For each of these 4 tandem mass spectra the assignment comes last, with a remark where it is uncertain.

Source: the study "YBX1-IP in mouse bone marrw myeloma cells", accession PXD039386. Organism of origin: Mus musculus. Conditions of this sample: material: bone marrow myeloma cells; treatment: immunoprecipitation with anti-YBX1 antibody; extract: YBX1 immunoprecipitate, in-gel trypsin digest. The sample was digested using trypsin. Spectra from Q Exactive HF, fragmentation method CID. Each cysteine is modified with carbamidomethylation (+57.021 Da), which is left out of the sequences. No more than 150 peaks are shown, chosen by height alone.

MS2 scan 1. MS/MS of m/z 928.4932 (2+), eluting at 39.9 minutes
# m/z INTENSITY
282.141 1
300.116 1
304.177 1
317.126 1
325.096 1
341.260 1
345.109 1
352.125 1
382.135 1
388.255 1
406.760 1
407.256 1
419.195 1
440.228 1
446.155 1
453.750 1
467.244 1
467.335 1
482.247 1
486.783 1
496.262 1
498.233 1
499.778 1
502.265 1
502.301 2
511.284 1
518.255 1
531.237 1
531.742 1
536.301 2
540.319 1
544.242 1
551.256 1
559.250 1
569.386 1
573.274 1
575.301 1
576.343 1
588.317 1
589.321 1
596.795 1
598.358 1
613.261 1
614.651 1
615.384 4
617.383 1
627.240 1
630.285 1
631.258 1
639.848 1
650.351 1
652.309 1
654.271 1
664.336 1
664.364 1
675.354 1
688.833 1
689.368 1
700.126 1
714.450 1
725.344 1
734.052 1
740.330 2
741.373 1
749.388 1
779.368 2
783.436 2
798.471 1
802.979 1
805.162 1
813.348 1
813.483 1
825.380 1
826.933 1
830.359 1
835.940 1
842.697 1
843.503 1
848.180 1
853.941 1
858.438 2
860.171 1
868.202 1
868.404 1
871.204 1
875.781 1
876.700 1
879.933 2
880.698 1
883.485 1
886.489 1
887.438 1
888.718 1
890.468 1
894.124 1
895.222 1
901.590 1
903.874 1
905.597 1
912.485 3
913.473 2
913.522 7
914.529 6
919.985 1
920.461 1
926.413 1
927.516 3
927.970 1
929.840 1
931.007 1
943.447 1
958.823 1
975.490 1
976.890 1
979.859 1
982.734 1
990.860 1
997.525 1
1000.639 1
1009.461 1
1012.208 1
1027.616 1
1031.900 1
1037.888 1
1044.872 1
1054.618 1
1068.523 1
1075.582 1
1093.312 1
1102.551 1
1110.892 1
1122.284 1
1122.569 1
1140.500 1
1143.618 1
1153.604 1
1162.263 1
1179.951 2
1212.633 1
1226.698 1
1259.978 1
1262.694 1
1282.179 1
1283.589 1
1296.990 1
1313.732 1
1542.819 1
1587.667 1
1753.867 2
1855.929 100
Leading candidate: no confident match
Observed mass: 1854.972 Da

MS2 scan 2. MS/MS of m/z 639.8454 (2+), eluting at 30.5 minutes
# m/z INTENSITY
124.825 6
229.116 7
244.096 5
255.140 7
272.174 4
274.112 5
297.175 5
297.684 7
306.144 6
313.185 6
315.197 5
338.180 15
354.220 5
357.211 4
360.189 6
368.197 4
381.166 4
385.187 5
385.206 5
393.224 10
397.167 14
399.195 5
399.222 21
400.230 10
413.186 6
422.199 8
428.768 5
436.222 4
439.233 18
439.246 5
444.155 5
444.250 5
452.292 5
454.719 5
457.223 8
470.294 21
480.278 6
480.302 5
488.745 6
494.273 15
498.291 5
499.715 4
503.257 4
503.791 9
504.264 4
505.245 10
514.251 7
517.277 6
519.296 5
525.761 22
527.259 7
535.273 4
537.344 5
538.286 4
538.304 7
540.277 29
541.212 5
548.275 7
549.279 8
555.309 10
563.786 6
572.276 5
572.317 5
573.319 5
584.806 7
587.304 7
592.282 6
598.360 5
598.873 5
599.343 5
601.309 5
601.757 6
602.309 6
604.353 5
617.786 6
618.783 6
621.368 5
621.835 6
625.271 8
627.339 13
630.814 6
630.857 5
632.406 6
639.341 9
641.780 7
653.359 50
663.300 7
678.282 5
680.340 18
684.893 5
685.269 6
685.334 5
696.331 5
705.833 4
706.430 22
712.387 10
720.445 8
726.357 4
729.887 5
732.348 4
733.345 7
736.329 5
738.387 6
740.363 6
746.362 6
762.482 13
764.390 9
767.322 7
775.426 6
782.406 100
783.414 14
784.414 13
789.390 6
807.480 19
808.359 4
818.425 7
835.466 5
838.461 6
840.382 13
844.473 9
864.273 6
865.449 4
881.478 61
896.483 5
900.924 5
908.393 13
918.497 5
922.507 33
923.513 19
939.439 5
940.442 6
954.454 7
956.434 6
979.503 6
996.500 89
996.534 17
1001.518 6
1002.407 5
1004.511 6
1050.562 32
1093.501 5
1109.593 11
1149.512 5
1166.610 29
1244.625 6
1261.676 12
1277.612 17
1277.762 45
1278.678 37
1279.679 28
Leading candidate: VEQDSLLTAFR (likely, 80%)
Observed mass: 1277.676 Da
Identified fragments: 1278.678 (precursor), 922.507 (y8), 1050.562 (y9), 1279.679 (precursor M+1), 923.513 (y8 M+1), 807.480 (y7), 494.273 (y4), 393.224 (y3), 720.445 (y6), 229.116 (b2), 517.277 (y9-NH3(2+))

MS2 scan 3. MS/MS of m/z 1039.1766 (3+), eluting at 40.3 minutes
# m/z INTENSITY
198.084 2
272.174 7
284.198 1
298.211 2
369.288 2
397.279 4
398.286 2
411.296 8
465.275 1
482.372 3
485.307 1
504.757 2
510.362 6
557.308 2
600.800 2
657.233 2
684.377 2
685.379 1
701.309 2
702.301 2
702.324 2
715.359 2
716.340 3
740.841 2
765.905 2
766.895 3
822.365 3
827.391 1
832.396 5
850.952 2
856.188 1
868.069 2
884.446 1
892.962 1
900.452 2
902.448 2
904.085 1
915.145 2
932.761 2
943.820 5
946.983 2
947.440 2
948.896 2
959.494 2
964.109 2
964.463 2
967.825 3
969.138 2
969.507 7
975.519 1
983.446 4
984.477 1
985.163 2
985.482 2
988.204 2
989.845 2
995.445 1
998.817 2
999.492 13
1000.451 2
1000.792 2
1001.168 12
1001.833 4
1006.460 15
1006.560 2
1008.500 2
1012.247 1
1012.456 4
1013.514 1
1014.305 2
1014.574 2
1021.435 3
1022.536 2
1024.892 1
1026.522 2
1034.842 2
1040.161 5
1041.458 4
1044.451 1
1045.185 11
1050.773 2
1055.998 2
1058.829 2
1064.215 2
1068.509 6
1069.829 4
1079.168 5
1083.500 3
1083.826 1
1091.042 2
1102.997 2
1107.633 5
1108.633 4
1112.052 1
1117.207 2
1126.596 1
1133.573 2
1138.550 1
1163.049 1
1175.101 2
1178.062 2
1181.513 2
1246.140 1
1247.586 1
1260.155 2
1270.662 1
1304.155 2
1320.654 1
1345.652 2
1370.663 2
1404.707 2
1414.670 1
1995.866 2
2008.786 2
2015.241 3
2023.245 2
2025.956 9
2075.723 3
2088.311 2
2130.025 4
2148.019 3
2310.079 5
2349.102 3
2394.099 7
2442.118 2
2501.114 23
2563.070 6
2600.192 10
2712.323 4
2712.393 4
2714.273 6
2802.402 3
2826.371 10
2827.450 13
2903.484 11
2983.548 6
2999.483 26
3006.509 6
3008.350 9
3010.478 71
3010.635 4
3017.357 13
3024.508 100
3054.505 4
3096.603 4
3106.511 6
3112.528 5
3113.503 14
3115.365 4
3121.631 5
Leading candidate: unidentified
Observed mass: 3114.508 Da

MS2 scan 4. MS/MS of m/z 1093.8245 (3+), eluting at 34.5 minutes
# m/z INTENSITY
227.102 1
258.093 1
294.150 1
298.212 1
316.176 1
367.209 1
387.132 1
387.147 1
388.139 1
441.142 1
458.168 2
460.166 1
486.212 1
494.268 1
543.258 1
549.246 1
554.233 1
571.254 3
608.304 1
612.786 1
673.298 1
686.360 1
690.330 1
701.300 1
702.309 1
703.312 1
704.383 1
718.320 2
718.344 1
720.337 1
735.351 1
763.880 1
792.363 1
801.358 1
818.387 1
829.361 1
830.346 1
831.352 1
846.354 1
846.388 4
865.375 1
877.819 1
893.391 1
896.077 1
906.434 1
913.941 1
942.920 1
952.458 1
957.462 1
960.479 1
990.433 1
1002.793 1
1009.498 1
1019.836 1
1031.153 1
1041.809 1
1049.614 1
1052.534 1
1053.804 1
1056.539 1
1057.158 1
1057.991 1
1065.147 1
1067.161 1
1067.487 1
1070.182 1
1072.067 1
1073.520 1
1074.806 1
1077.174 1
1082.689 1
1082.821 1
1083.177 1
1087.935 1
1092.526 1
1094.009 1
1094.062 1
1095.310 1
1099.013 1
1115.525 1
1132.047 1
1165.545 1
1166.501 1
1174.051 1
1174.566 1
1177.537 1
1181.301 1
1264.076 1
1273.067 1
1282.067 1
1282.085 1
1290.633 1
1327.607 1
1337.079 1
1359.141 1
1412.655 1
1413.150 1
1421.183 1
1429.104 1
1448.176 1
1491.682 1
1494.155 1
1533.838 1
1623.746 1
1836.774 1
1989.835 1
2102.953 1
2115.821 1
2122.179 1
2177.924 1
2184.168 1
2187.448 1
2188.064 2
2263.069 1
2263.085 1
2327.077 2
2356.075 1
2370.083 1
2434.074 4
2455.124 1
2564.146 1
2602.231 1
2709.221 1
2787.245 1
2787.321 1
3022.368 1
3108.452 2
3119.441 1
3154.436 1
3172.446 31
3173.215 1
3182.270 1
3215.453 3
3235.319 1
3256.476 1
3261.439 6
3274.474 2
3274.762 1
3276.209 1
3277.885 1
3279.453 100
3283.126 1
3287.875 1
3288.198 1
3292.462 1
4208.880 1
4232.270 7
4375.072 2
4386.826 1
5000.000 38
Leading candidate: no reliable match
Observed mass: 3278.452 Da